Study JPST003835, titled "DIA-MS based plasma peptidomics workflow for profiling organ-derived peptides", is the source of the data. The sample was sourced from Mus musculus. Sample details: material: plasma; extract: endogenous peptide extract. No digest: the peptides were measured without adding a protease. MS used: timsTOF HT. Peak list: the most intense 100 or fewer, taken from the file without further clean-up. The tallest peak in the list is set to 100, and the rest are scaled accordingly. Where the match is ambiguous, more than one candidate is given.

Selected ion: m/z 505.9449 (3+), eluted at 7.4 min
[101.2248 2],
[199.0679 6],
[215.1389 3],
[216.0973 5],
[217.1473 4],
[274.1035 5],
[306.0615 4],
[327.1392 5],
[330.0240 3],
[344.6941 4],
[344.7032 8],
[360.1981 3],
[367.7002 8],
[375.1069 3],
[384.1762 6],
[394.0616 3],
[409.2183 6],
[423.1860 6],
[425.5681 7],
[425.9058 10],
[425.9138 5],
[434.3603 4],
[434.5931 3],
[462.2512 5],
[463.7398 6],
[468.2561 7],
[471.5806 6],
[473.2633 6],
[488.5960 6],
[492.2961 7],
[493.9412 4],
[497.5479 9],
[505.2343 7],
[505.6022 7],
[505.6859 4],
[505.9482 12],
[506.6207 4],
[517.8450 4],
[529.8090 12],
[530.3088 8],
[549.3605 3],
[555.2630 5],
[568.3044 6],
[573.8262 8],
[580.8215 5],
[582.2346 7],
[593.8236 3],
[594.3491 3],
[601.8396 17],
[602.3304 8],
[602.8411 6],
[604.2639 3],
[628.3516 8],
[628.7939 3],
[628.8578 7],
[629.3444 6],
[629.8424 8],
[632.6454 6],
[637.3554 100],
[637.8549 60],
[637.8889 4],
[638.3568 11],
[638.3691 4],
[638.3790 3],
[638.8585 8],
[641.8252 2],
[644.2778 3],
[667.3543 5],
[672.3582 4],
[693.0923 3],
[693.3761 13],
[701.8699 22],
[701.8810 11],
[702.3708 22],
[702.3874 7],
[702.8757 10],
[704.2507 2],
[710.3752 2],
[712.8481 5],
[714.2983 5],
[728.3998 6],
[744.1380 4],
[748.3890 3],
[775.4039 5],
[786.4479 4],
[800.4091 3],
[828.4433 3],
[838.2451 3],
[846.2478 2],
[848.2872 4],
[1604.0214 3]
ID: LEAGSLKETRANRA (prob. 99%)
Modifications: none; Precursor error: -2.4 ppm; From protein: Fibrillin-1 (Fbn1, Q61554); Position in protein: 29-42; Observed mass: 1514.813 Da
Peak annotations:
* 215.1389 = a2
* 216.0973 = internal AGS
* 344.6941 = y6++
* 360.1981 = y3
* 409.2183 = y7++
* 473.2633 = y8++
* 505.9482 = prec+++
* 529.8090 = y9++
* 530.3088 = y9++ M+1
* 601.8396 = y11++
* 628.3516 = y12-H2O++
* 628.8578 = y12-H2O++ M+1
* 637.3554 = y12++
* 637.8549 = y12++ M+1
* 638.3568 = y12++ M+2
* 638.8585 = y12++ M+3
* 701.8699 = y13++
* 702.3708 = y13++ M+1
* 702.8757 = y13++ M+2
* 800.4091 = y7-NH3
* 828.4433 = b8